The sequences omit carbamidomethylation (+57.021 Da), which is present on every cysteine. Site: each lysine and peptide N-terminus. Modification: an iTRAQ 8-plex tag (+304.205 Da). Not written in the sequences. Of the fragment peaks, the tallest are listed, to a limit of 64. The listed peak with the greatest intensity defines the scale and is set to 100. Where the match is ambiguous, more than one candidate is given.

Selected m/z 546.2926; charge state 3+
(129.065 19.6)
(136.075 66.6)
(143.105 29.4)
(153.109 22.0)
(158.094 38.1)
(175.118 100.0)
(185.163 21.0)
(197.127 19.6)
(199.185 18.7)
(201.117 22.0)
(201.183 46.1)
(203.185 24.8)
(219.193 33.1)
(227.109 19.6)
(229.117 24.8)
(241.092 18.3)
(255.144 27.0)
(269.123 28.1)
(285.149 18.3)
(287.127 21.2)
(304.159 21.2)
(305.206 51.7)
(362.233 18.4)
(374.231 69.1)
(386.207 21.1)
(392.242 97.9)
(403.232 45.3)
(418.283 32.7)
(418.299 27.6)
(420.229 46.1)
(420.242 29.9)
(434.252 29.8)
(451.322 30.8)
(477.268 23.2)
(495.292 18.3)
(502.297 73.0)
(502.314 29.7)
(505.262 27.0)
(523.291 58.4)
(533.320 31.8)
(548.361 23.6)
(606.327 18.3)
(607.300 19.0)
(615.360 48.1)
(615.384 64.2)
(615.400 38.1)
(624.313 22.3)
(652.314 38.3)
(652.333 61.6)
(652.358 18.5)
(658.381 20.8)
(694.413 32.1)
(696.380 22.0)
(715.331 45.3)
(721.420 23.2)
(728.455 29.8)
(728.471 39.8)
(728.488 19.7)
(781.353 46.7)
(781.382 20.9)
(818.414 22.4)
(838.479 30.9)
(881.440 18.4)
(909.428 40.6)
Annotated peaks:
- 158.094: y1-NH3
- 175.118: y1
- 304.159: y2
- 386.207: y3-NH3
- 392.242: b1
- 403.232: y3
- 495.292: a2
- 502.297: y4
- 523.291: b2
- 615.384: y5
- 652.333: b3
- 728.471: y6
- 781.382: b4
- 881.440: a5
- 909.428: b5
ID: SMEEQLLVVER, 0.99
Mods: only the fixed ones
Matched intensity: 33%
Bonds covered: 10 of 10
Protein: NOP14 nucleolar protein (NOP14, A0ABI7ZU25)
Location: 434-444
Taxon: Felis catus
Neutral mass: 1635.856 Da
Order not fixed by the main ion series: none

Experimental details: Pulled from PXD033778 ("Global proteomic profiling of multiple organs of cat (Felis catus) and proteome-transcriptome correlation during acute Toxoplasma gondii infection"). The sample derives from Felis catus. Sample conditions: time: 7 days post-infection. Protease for the digest: trypsin. The mass spectrometer was TripleTOF 5600.